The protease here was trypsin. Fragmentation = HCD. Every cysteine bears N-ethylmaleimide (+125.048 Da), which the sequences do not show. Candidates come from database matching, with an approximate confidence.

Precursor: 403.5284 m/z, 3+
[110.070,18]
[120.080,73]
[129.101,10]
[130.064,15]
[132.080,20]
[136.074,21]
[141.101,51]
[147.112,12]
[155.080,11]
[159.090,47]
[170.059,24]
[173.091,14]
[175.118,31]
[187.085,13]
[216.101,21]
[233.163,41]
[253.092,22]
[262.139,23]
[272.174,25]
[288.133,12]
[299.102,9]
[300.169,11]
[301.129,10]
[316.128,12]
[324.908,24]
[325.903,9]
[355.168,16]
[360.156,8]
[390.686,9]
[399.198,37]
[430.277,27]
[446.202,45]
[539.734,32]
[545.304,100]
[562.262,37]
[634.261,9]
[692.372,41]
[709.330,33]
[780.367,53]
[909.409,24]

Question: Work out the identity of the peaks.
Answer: 110.070 imm(H); 120.080 imm(F); 129.101 y1-H2O; 136.074 imm(Y); 147.112 y1; 159.090 imm(W); 253.092 internal HD; 262.139 y2; 272.174 a2; 288.133 internal WE-CO; 300.169 b2; 301.129 internal YH; 316.128 internal WE; 355.168 y5++; 390.686 y6++; 399.198 y3; 446.202 y7-H2O++; 539.734 y8-NH3++; 562.262 y4; 709.330 y5; 780.367 y6; 909.409 y7

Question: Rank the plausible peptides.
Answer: LWEAFYHDK
Certainty: confident

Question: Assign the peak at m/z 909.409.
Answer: At m/z 909.409 the ion is y7, which denotes the last 7 residues (EAFYHDK), charge 1+.

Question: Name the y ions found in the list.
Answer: y1, y2, y3, y4, y5, y6 and y7.

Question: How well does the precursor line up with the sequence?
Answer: m/z (calc) = 403.5293; error = -2.3 ppm.

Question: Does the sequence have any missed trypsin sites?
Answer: None present.